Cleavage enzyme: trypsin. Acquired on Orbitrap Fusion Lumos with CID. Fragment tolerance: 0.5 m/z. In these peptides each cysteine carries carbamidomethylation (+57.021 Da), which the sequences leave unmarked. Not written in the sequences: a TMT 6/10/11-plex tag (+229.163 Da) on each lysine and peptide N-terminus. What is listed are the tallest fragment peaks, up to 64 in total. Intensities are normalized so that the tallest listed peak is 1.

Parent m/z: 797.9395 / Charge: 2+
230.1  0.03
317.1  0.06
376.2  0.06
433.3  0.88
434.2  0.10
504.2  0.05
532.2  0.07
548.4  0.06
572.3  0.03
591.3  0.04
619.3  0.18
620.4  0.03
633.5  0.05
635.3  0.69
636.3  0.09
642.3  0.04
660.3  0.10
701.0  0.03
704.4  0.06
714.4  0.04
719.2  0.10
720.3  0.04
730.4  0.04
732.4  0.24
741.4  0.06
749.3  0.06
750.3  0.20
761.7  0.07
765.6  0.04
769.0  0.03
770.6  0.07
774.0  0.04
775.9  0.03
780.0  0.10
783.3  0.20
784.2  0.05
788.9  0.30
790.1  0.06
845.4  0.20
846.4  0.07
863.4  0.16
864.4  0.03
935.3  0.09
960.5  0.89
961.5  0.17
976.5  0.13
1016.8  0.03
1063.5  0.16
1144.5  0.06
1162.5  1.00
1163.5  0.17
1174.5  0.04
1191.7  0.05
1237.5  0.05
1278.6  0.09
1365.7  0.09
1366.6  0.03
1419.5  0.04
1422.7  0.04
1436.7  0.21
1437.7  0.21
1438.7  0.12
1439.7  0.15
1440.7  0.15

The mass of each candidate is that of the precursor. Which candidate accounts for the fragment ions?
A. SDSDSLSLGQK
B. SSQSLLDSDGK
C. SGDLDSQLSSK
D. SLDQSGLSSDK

Choice B (SSQSLLDSDGK). Matched b and y ions per candidate: 7 for A, 17 for B, 3 for C and 3 for D.

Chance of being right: 99%
Marked peaks: 317.1 [b1+]; 433.3 [y2+]; 434.2 [y2+ 13C]; 504.2 [a3+]; 532.2 [b3+]; 548.4 [y3+]; 591.3 [a4+]; 619.3 [b4+]; 620.4 [b4+ 13C]; 635.3 [y4+]; 636.3 [y4+ 13C]; 704.4 [a5+]; 714.4 [b5-H2O+]; 732.4 [b5+]; 750.3 [y5+]; 788.9 [precursor-H2O++]; 845.4 [b6+]; 863.4 [y6+]; 864.4 [y6+ 13C]; 960.5 [b7+]; 961.5 [b7+ 13C]; 976.5 [y7+]; 1063.5 [y8+]; 1144.5 [b9-H2O+]; 1162.5 [b9+]; 1163.5 [b9+ 13C]; 1174.5 [y9-NH3+]; 1191.7 [y9+]; 1278.6 [y10+]